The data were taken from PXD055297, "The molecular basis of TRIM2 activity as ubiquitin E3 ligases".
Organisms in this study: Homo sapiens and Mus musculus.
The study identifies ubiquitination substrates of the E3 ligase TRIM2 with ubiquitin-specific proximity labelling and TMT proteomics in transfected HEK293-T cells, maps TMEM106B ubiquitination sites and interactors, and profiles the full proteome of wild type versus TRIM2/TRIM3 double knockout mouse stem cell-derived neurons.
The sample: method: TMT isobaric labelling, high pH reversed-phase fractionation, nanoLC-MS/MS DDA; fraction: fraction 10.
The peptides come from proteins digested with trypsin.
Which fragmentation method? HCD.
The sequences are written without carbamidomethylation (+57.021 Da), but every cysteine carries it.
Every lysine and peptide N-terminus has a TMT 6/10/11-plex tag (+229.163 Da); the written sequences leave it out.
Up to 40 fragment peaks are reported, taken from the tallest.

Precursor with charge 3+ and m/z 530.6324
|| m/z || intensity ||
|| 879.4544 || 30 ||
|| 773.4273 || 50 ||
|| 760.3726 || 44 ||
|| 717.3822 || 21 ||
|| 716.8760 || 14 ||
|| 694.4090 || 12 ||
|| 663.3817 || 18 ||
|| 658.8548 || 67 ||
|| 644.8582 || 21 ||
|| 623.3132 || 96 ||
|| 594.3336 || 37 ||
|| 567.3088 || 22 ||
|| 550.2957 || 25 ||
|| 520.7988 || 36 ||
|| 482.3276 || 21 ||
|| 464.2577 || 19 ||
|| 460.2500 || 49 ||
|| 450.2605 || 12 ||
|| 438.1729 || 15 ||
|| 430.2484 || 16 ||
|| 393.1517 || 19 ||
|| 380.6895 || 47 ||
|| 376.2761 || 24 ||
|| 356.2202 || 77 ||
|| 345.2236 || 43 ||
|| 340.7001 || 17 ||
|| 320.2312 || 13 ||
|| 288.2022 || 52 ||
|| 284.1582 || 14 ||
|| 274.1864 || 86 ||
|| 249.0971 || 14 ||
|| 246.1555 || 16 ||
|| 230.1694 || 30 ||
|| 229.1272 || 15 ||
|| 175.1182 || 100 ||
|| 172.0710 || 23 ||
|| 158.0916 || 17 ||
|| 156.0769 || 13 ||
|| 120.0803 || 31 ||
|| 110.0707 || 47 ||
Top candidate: IRPDSELFEVR
How sure: 99%
Runners-up: -
Molecular formula: C68[13C]4H117N18[15N]O21
Calculated monoisotopic mass: 1588.8776 Da
Matched intensity: 46%
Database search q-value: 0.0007
From protein: Golgin subfamily A member 1 (Golga1, Q9CW79)
Stretches of unproven order: I1-D4, S5-E6
Interpreted peaks:
m/z 120.0803: immonium F
m/z 158.0916: y1-NH3+
m/z 175.1182: y1+
m/z 230.1694: intact tag
m/z 274.1864: y2+
m/z 356.2202: b4++
m/z 464.2577: b6++
m/z 482.3276: b2-NH3+
m/z 520.7988: b7++
m/z 550.2957: y4+
m/z 594.3336: b8++
m/z 658.8548: b9++
m/z 663.3817: y5+
m/z 694.4090: b4-NH3+
m/z 879.4544: y7+